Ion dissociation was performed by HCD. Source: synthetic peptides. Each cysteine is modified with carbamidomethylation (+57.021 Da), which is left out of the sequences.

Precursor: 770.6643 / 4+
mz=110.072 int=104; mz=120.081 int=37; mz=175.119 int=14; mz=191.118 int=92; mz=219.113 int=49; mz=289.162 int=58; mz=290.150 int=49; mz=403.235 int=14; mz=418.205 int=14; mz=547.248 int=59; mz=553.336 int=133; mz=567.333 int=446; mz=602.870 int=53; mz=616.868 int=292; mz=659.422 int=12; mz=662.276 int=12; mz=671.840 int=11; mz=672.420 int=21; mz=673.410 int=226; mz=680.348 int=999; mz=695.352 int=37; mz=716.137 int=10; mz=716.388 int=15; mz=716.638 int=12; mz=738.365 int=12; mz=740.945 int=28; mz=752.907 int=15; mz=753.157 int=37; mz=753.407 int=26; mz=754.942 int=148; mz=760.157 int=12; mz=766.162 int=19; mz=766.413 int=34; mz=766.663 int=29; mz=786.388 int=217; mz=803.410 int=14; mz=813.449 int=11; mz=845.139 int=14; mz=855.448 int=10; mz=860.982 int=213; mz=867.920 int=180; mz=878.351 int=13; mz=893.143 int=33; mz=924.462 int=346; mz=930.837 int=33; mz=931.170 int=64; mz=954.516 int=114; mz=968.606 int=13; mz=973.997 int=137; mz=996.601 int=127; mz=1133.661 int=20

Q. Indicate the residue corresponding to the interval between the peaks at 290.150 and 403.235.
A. The residue mass of leucine or isoleucine (L/I) is 113.084, which matches the gap of 113.085.

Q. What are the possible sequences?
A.
1. AFALLRPVGAHVLYPDVRLLSEDEENR	0.99

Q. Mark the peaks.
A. y1 +R = 175.119; y2 +N = 289.162; y3 +E = 418.205; y4 +E = 547.248; y5 +D = 662.276; y7 +SE = 878.351; y11^2+ = 680.348; y13^2+ +PD = 786.388; y14^2+ +Y = 867.920; y15^2+ +L = 924.462; y16^2+ +V = 973.997; y17^3+ +H = 695.352; y21^3+ = 803.410; y22^3+ +R = 855.448; y23^3+ +L = 893.143; y24^3+ +L = 930.837; y25^3+ +A = 954.516; y25^4+ = 716.137; y26^4+ +F = 752.907; b2 +AF = 219.113; b3 +A = 290.150; b4 +L = 403.235; b6 +LR = 672.420; b10 = 996.601; b11 +H = 1133.661; b11^2+ = 567.333; b12^2+ +V = 616.868; b13^2+ +L = 673.410; b14^2+ +Y = 754.942; b16^2+ +PD = 860.982; b23^3+ = 845.139; b25^3+ +EE = 931.170; y11-NH3^2+ = 671.840; a2 = 191.118; a10 = 968.606; precursor-H2O^4+ = 766.162; precursor-NH3^4+ = 766.413; Imm-H = 110.072; Imm-F = 120.081; y25^4+ 13C = 716.388; y25^4+ 13C2 = 716.638; y26^4+ 13C = 753.157; y26^4+ 13C2 = 753.407; precursor-NH3^4+ 13C = 766.663